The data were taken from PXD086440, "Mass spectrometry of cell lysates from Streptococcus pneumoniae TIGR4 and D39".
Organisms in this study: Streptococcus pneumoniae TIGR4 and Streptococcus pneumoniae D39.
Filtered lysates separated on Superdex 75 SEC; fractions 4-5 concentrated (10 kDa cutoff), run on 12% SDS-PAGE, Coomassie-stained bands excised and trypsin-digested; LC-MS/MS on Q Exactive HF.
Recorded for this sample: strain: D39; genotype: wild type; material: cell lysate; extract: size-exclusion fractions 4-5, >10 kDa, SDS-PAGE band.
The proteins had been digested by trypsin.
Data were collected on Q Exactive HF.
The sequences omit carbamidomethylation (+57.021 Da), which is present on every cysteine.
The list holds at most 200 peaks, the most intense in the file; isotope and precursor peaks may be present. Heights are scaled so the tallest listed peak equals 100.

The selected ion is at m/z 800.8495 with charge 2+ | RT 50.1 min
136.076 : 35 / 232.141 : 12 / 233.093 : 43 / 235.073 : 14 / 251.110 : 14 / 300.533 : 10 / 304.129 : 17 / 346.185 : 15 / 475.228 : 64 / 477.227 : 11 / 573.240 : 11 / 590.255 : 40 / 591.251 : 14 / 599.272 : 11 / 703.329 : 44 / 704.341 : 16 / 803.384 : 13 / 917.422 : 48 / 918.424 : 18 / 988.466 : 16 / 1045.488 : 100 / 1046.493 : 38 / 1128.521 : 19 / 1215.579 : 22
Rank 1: YSASM[Oxidation]GADVLDENGR
Confidence: 99%
Theoretical neutral mass: 1599.6835 Da
Error: +0.6 ppm
Intensity explained: 81%
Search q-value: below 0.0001
Protein's organism: Streptococcus pneumoniae
Measured neutral mass: 1599.684 Da
Stretches of unproven order: Y1-M5, D8-V9, G14-R15
Peak identities:
- 232.14: y2
- 346.19: y3
- 475.23: y4
- 590.26: y5
- 703.33: y6
- 917.42: y8
- 988.47: y9
- 1045.49: y10
- 1128.52: y11-CH4SO
- 233.09: b2-H2O
- 304.13: b3-H2O
- 235.07: internal SM[Oxidation]
- 136.08: Imm-Y
- 918.42: y8+i
- 1046.49: y10+i